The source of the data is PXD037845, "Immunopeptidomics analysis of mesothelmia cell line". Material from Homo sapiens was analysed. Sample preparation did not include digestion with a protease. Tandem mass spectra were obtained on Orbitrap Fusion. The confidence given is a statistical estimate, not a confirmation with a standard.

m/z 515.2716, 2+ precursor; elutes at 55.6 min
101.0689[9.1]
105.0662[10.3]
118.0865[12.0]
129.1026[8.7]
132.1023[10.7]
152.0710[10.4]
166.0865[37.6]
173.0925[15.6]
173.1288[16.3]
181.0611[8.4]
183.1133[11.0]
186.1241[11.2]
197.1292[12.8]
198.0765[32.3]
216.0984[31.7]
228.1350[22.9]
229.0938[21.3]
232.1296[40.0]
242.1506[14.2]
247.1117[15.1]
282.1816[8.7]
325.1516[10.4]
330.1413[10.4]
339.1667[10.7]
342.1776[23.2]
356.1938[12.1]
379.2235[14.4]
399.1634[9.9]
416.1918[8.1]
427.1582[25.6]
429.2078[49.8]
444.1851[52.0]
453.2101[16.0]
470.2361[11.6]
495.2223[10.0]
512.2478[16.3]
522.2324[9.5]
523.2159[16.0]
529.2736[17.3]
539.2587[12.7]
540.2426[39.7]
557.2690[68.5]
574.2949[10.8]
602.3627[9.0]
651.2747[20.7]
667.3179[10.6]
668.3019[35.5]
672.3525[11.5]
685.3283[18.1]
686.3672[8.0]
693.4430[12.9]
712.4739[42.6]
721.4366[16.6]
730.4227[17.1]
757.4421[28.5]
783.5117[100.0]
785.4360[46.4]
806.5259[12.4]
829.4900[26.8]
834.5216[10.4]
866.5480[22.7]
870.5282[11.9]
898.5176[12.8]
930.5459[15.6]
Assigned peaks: 118.0865 = y1 +V | 232.1296 = y2 +N | 216.0984 = b2 +SQ | 330.1413 = b3 +N | 444.1851 = b4 +N | 557.2690 = b5 +L | 685.3283 = b6 +Q | 427.1582 = b4-NH3 | 539.2587 = b5-H2O | 540.2426 = b5-NH3 | 667.3179 = b6-H2O | 668.3019 = b6-NH3 | 416.1918 = a4 | 529.2736 = a5 | 342.1776 = internal-NNL | 356.1938 = internal-NLQ | 470.2361 = internal-QNNL
Putative IDs: {"SQNNLQINV": "secure, 99%"}
Calculated monoisotopic mass: 1028.5251 Da
Error: +3.5 ppm
Backbone bonds with an ion: 7 of 8
Source protein: GRIP and coiled-coil domain-containing protein 2 (GCC2, Q8IWJ2)
Order not fixed by the main ion series: S1-Q2
Probably mixed in: VM[Oxidation]APRTLLL, charge 2, m/z 515.31; its peaks: 132.1023 = y1 | 247.1117 = b2 | 672.3525 = b6 | 712.4739 = y6 | 783.5117 = y7 | 785.4360 = b7 | 898.5176 = b8 | 930.5459 = y8